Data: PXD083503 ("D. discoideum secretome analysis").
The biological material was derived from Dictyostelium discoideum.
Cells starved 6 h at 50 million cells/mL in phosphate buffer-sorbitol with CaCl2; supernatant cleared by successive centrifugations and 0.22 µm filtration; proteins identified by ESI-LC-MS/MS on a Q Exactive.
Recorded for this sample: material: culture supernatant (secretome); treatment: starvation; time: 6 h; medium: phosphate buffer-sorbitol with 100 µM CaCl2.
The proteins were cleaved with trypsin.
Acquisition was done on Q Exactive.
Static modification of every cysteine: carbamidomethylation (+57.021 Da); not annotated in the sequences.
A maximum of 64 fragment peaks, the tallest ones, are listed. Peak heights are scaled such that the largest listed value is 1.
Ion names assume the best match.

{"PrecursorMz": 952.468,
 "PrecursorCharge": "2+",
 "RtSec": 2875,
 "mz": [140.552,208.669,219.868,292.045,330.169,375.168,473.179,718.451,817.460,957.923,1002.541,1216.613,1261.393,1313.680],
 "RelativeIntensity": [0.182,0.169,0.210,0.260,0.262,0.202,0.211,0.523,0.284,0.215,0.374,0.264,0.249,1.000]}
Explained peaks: y8 817.460 | y10 +NA 1002.541 | y12 +DV 1216.613 | y13 +P 1313.680 | b3 +TDL 330.169 | int LM(+15.99)N 375.168
Peptide: TDLM(+15.99)NPDVNAACAAAILK (confidence 0.90)
PTMs: oxidation on M4
Share of listed intensity explained: 54%
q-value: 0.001
Protein match: Transglycosylase SLT domain-containing protein (DDB_G0278563, Q54XV8)
Location: 89-106